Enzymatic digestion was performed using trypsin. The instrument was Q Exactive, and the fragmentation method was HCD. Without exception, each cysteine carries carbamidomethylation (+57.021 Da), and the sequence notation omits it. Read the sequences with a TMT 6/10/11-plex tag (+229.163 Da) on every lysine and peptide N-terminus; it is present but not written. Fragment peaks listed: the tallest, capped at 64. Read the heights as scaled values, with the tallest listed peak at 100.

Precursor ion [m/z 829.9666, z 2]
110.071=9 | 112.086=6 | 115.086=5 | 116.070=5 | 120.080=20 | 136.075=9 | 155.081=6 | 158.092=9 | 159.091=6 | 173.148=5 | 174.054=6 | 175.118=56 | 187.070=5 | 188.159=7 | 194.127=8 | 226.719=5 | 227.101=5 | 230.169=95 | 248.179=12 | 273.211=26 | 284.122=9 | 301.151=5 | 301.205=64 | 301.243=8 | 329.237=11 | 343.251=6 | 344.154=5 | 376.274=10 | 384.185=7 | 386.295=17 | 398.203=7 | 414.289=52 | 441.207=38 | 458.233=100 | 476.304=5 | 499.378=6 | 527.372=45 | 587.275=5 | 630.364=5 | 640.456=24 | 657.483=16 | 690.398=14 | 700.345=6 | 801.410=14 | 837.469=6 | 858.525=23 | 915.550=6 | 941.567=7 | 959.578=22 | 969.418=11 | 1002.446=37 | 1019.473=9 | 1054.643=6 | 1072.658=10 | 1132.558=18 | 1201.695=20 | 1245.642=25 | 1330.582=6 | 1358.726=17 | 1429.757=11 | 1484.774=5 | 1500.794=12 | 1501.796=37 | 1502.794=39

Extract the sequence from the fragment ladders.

Precursor at m/z 829.9666 and 2+, hence neutral mass 1657.919 Da.

Reading from the C-terminal end, the y series starts at water plus a proton (19.018):
y1 175.118: +156.100 = R
y 458.233: +283.115 = a gap that may be P + W (this step gives no order)
y 587.275: +129.042 = E
y 801.410: +214.135 = a gap that may be L/I + T (this step gives no order)
y 1019.473: +218.063 = a gap that may be A + M(+15.99), or M + S (this step gives no order)
y 1132.558: +113.085 = L/I
y 1245.642: +113.084 = L/I
y 1358.726: +113.084 = L/I
Interval from the last y ion to the full peptide (MH+): 300.20 = A with the terminal +229.16

In the b series, reading runs from the N-terminus and begins at a proton (1.007):
b1 301.205: +300.198 = A with the terminal +229.16
b2 414.289: +113.084 = L/I
b3 527.372: +113.083 = L/I
b4 640.456: +113.084 = L/I
b 858.525: +218.069 = a gap that may be A + M(+15.99), or M + S (this step gives no order)
b 959.578: +101.053 = T
b 1072.658: +113.080 = L/I
b 1201.695: +129.037 = E

That gives ALLL[gap 218.069]TLE[gap 283.115]R; these steps do not settle the rest. Read L as L or I.

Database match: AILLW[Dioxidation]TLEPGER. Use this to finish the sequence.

218.069: W[Dioxidation], 218.069 by calculation
283.115: PGE, 283.117 by calculation
Total: 1657.924 Da calculated, 1657.919 Da from the precursor.

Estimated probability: 0.90
Annotation:
mz,ion
175.12,y1
458.23,y4
587.28,y5
801.41,y7
1019.47,y8
1132.56,y9
1245.64,y10
1358.73,y11
301.21,b1
414.29,b2
527.37,b3
640.46,b4
858.53,b5
959.58,b6
1072.66,b7
1201.70,b8
158.09,y1-NH3
344.15,y3-NH3
441.21,y4-NH3
1002.45,y8-NH3
941.57,b6-H2O
1054.64,b7-H2O
273.21,a1
386.30,a2
499.38,a3
155.08,int(PG)
187.07,int(GE)
227.10,int(EP)
284.12,int(EPG)
112.09,R-NH3 immonium
159.09,W immonium
230.17,intact tag